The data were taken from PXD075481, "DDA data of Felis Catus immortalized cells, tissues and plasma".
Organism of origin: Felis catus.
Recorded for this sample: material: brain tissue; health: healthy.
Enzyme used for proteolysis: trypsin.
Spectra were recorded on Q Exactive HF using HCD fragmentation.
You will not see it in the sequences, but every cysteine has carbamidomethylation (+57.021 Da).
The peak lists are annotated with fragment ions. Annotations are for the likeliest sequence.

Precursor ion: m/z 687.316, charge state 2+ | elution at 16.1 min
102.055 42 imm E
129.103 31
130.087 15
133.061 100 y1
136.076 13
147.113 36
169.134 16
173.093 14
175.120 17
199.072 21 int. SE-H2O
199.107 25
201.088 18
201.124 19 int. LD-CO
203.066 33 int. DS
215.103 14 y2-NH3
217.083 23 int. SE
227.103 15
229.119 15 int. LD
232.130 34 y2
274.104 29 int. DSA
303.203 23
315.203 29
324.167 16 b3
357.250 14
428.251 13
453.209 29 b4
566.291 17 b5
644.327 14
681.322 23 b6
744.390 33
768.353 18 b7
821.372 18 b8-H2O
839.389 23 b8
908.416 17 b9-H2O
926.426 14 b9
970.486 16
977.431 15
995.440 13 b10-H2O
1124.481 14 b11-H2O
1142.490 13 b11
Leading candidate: VSHELDSASSEVN
Assignment confidence: 99%
Modifications: none
Formula: C55H88N16O25
Backbone bonds with an ion: 9 of 12
Species: Felis catus
Measured neutral mass: 1372.617 Da